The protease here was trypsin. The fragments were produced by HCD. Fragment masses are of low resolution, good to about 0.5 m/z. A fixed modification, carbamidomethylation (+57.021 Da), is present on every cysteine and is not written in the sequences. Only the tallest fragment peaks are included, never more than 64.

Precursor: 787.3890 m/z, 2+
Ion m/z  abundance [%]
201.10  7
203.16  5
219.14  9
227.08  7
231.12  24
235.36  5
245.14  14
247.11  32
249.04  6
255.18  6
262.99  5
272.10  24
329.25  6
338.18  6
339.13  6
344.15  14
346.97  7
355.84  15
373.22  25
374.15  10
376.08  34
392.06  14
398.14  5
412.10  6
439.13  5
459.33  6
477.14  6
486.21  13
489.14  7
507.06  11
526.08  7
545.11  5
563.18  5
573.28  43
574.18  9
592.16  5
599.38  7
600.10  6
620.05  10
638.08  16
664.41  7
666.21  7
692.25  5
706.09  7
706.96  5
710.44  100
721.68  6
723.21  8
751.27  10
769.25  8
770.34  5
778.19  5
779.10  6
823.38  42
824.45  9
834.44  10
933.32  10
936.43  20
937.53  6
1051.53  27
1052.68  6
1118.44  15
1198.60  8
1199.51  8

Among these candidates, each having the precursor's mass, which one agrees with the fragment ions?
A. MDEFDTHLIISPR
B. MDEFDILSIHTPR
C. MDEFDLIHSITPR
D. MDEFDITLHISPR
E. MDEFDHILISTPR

The answer is MDEFDLIHSITPR, option C. b and y ions that find a matching peak: 12 for A, 17 for B, 20 for C, 14 for D and 14 for E.

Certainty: 0.99
Ions assigned: y6 = 710.44; y5 = 573.28; y7 = 823.38; b3 = 376.08; b2 = 247.11; y9 = 1051.53; y3 = 373.22; y2 = 272.10; y8 = 936.43; b5 = 638.08; y6++ = 355.84; y4 = 486.21; b6 = 751.27; b5-H2O = 620.05; a2 = 219.14; y7 isotope = 824.45; y5 isotope = 574.18; y10 = 1198.60; a6 = 723.21; y11++ = 664.41; y2-NH3 = 255.18; y9 isotope = 1052.68; y8 isotope = 937.53; y6-H2O = 692.25